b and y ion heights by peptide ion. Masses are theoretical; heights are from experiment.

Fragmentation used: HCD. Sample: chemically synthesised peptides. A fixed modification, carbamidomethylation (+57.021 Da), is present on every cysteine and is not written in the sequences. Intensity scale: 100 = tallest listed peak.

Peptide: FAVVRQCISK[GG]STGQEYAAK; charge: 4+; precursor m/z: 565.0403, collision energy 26
147.11 / 8.0 = y1
218.15 / 4.0 = y2
219.11 / 39.0 = b2
287.18 / 1.0 = b5(2+)
289.19 / 3.0 = y3
318.18 / 6.0 = b3
431.22 / 4.0 = b7(2+)
434.21 / 2.0 = y8(2+)
452.25 / 5.0 = y4
464.25 / 2.0 = b11(3+)
559.62 / 6.0 = b14(3+)
581.29 / 7.0 = y5
598.80 / 6.0 = y10(2+)
614.30 / 7.0 = y15(3+)
642.31 / 24.0 = y11(2+)
647.33 / 34.0 = y16(3+)
680.35 / 94.0 = y17(3+)
680.67 / 100.0 = b17(3+)
698.86 / 4.0 = y12(2+)
704.03 / 46.0 = y18(3+)
704.35 / 51.0 = b18(3+)
709.35 / 9.0 = y6
766.37 / 18.0 = y7
778.87 / 2.0 = y13(2+)
861.44 / 3.0 = b7
867.42 / 12.0 = y8
903.45 / 2.0 = b15(2+)
920.95 / 3.0 = y15(2+)
954.45 / 19.0 = y9
970.49 / 2.0 = y16(2+)
1196.59 / 2.0 = y10
1283.62 / 2.0 = y11

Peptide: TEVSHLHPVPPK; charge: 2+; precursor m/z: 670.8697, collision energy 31
147.11 / 3.0 = y1
231.10 / 9.0 = b2
244.17 / 17.0 = y2
330.17 / 2.0 = b3
341.22 / 100.0 = y3
402.70 / 2.0 = b7(2+)
451.23 / 1.0 = b8(2+)
462.77 / 1.0 = y8(2+)
500.76 / 5.0 = b9(2+)
506.29 / 2.0 = y9(2+)
537.34 / 4.0 = y5
549.29 / 1.0 = b10(2+)
554.26 / 4.0 = b5
555.82 / 3.0 = y10(2+)
667.34 / 14.0 = b6
674.40 / 4.0 = y6
787.48 / 2.0 = y7
804.40 / 19.0 = b7
901.45 / 5.0 = b8
924.54 / 3.0 = y8
1000.52 / 41.0 = b9
1011.57 / 5.0 = y9
1110.64 / 2.0 = y10

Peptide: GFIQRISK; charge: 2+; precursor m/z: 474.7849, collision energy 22
147.11 / 31.0 = y1
205.10 / 36.0 = b2
234.14 / 42.0 = y2
301.67 / 2.0 = b5(2+)
316.20 / 5.0 = y5(2+)
318.18 / 17.0 = b3
347.23 / 10.0 = y3
358.22 / 1.0 = b6(2+)
372.74 / 100.0 = y6(2+)
401.73 / 8.0 = b7(2+)
446.27 / 22.0 = y7(2+)
503.33 / 29.0 = y4
602.34 / 19.0 = b5
631.39 / 96.0 = y5
715.42 / 46.0 = b6
744.47 / 75.0 = y6
802.46 / 53.0 = b7

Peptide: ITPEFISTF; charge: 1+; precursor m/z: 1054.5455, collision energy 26
215.14 / 1.0 = b2
267.13 / 2.0 = y2
354.17 / 4.0 = y3
441.23 / 6.0 = b4
467.25 / 3.0 = y4
588.30 / 48.0 = b5
614.32 / 9.0 = y5
701.39 / 62.0 = b6
788.42 / 15.0 = b7
840.41 / 100.0 = y7
889.47 / 10.0 = b8
941.46 / 4.0 = y8

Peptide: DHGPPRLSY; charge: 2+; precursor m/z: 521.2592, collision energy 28
182.08 / 8.0 = y1
253.09 / 74.0 = b2
269.11 / 2.0 = y2
310.11 / 20.0 = b3
330.66 / 1.0 = b6(2+)
366.71 / 2.0 = y6(2+)
387.21 / 1.0 = b7(2+)
430.72 / 7.0 = b8(2+)
463.75 / 24.0 = y8(2+)
538.30 / 1.0 = y4
635.35 / 5.0 = y5
660.32 / 1.0 = b6
732.40 / 42.0 = y6
773.41 / 1.0 = b7
789.43 / 100.0 = y7
860.44 / 2.0 = b8

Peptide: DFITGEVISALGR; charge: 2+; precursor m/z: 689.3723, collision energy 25
175.12 / 2.0 = y1
232.14 / 17.0 = y2
263.10 / 100.0 = b2
345.22 / 10.0 = y3
376.19 / 39.0 = b3
416.26 / 17.0 = y4
477.23 / 29.0 = b4
501.78 / 5.0 = y10(2+)
503.29 / 43.0 = y5
534.26 / 4.0 = b5
558.32 / 19.0 = y11(2+)
616.38 / 51.0 = y6
663.30 / 15.0 = b6
715.45 / 34.0 = y7
762.37 / 13.0 = b7
844.49 / 16.0 = y8
875.45 / 5.0 = b8
901.51 / 64.0 = y9
962.48 / 2.0 = b9
1002.56 / 98.0 = y10
1115.64 / 11.0 = y11

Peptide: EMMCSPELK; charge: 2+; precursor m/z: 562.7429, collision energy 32
147.11 / 20.0 = y1
260.20 / 36.0 = y2
261.09 / 30.0 = b2
367.18 / 8.0 = y6(2+)
389.24 / 5.0 = y3
392.13 / 2.0 = b3
432.70 / 19.0 = y7(2+)
486.29 / 71.0 = y4
498.22 / 1.0 = y8(2+)
573.32 / 89.0 = y5
733.35 / 100.0 = y6
864.40 / 82.0 = y7
995.44 / 3.0 = y8

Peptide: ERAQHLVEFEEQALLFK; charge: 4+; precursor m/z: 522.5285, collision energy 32
147.11 / 18.0 = y1
204.14 / 2.0 = y3(2+)
260.68 / 2.0 = y4(2+)
294.18 / 34.0 = y2
296.20 / 2.0 = y5(2+)
311.66 / 11.0 = b5(2+)
360.23 / 1.0 = y6(2+)
368.20 / 26.0 = b6(2+)
407.27 / 33.0 = y3
417.73 / 30.0 = b7(2+)
482.25 / 100.0 = b8(2+)
485.25 / 5.0 = b4
520.35 / 27.0 = y4
555.79 / 47.0 = b9(2+)
591.39 / 40.0 = y5
620.31 / 53.0 = b10(2+)
622.31 / 16.0 = b5
684.83 / 26.0 = b11(2+)
719.45 / 13.0 = y6
735.39 / 12.0 = b6
748.86 / 9.0 = b12(2+)
784.38 / 7.0 = b13(2+)
834.46 / 14.0 = b7
848.49 / 6.0 = y7
963.50 / 9.0 = b8
1110.57 / 2.0 = b9

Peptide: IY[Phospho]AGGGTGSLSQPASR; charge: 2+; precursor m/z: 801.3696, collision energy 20
175.12 / 6.0 = y1
262.15 / 7.0 = y2
333.19 / 2.0 = y3
357.12 / 41.0 = b2
428.16 / 24.0 = b3
430.24 / 100.0 = y4
485.18 / 7.0 = b4
542.20 / 6.0 = b5
558.30 / 17.0 = y5
599.22 / 6.0 = b6
623.31 / 12.0 = y14(2+)
645.33 / 26.0 = y6
700.27 / 9.0 = b7
744.83 / 10.0 = y15(2+)
757.29 / 3.0 = b8
758.42 / 10.0 = y7
844.32 / 3.0 = b9
845.45 / 8.0 = y8
902.47 / 21.0 = y9
957.41 / 10.0 = b10
1003.52 / 7.0 = y10
1044.44 / 6.0 = b11
1060.54 / 8.0 = y11
1117.56 / 8.0 = y12
1172.50 / 43.0 = b12
1174.58 / 22.0 = y13
1245.62 / 38.0 = y14
1340.59 / 3.0 = b14
1427.62 / 3.0 = b15

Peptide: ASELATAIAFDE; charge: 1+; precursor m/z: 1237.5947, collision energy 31
401.20 / 100.0 = b4
472.24 / 66.0 = b5
573.29 / 59.6 = b6
644.33 / 93.6 = b7
757.41 / 31.9 = b8

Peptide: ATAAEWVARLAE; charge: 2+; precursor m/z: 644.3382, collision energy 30
173.09 / 32.0 = b2
219.10 / 5.0 = y2
244.13 / 24.0 = b3
315.17 / 30.0 = b4
332.18 / 4.0 = y3
422.74 / 3.0 = y7(2+)
444.21 / 17.0 = b5
478.75 / 16.0 = b9(2+)
488.28 / 21.0 = y4
559.32 / 64.0 = y5
630.29 / 7.0 = b6
658.39 / 64.0 = y6
729.36 / 3.0 = b7
844.47 / 100.0 = y7
956.49 / 18.0 = b9
973.51 / 58.0 = y8
1044.55 / 39.0 = y9
1069.58 / 8.0 = b10
1115.58 / 28.0 = y10